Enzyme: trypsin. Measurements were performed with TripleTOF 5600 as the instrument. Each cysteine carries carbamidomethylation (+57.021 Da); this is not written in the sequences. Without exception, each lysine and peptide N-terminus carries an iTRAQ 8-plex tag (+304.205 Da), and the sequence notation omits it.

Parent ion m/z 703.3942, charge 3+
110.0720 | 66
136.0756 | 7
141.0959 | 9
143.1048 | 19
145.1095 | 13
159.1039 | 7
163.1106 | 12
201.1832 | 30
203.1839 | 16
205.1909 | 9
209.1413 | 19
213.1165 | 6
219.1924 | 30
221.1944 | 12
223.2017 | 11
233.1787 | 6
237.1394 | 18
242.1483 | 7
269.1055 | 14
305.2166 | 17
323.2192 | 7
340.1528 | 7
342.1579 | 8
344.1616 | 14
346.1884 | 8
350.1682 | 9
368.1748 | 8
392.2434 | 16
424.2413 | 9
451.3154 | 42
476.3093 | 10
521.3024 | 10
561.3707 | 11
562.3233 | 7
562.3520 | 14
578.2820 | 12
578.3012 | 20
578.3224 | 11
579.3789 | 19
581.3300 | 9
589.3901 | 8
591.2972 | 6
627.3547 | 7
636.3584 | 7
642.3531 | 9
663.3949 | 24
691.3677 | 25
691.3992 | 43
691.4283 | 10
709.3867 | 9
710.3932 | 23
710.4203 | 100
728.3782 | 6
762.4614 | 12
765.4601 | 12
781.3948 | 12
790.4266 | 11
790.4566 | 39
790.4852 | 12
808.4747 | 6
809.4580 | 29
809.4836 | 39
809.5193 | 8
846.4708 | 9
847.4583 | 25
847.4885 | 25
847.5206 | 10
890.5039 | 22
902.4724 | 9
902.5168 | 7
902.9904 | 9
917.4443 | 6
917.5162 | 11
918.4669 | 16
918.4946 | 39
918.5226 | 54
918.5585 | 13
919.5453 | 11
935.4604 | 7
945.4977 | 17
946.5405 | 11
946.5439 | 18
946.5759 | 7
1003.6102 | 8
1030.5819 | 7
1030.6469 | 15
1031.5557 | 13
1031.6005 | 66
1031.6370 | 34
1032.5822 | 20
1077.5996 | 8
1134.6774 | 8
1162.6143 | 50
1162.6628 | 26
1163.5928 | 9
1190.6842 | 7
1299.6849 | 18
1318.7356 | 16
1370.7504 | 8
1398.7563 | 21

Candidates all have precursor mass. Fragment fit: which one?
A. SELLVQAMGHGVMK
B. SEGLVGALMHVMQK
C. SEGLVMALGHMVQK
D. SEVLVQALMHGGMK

(B)
The b and y ions that match come to 3 for A, 18 for B, 11 for C and 4 for D.

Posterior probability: 99%
Identified fragments: y1+ = 451.3154; y2+ = 579.3789; y3+ = 710.4203; y4+ = 809.4836; y5+ = 946.5439; y6+ = 1077.5996; y7+ = 1190.6842; y9+ = 1318.7356; b1+ = 392.2434; b3+ = 578.3012; b4+ = 691.3992; b5+ = 790.4566; b6+ = 847.4885; b7+ = 918.5226; b8+ = 1031.6005; b9+ = 1162.6628; b10+ = 1299.6849; b11+ = 1398.7563; y2-H2O+ = 561.3707; y2-NH3+ = 562.3520; a4+ = 663.3949; a8+ = 1003.6102; internal GAL = 242.1483; internal MHV = 368.1748; imm(H) = 110.0720